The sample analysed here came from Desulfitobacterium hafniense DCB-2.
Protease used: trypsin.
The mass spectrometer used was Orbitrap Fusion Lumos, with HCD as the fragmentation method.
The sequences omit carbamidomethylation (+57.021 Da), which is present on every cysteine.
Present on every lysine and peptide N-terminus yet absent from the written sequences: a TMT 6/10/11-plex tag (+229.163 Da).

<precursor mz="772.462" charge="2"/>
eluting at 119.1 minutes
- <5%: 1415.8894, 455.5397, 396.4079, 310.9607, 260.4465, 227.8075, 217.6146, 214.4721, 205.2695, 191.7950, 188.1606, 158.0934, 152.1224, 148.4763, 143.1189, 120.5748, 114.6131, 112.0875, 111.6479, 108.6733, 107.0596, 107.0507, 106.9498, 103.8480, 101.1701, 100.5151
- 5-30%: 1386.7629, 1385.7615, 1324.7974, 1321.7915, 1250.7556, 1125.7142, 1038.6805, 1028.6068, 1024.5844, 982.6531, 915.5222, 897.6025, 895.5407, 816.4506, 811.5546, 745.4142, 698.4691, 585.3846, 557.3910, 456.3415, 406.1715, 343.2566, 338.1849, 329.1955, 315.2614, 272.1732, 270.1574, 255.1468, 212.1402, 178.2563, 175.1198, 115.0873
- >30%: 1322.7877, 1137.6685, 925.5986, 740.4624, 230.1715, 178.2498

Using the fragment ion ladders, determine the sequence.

The neutral mass is 1542.909 Da for the 2+ precursor at m/z 772.462.

From a start of one proton (1.007), the b ions read from the N-terminal end:
b1 343.2566: +342.2493 = L/I with the terminal +229.16
b2 456.3415: +113.0849 = L/I
b3 585.3846: +129.0431 = E
b4 698.4691: +113.0845 = L/I
b5 811.5546: +113.0855 = L/I
b6 925.5986: +114.0440 = N
b7 1038.6805: +113.0819 = L/I
b8 1125.7142: +87.0337 = S
MH+ - H2O - last b ion: 400.19 = a stretch of undetermined residues

What the steps support is LLELLNLS(400.19 Da); they leave the rest open. L stands for leucine or isoleucine, which have the same mass.

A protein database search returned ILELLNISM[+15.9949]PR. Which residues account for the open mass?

M[+15.9949]PR accounts for the 400.19 gap (calc. 400.189).
Total: 1542.901 Da calculated, 1542.909 Da from the precursor.

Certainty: 99%
Matched peaks: 175.1198 = y1, 272.1732 = y2, 343.2566 = b1, 456.3415 = b2, 585.3846 = b3, 698.4691 = b4, 811.5546 = b5, 925.5986 = b6, 1038.6805 = b7, 1125.7142 = b8, 158.0934 = y1-NH3, 255.1468 = y2-NH3, 895.5407 = y8-CH4SO, 1024.5844 = y9-CH4SO, 1137.6685 = y10-CH4SO, 315.2614 = a1, 557.3910 = a3, 897.6025 = a6, 740.4624 = parent-CH4SO^2+, 112.0875 = imm(R-NH3), 230.1715 = intact tag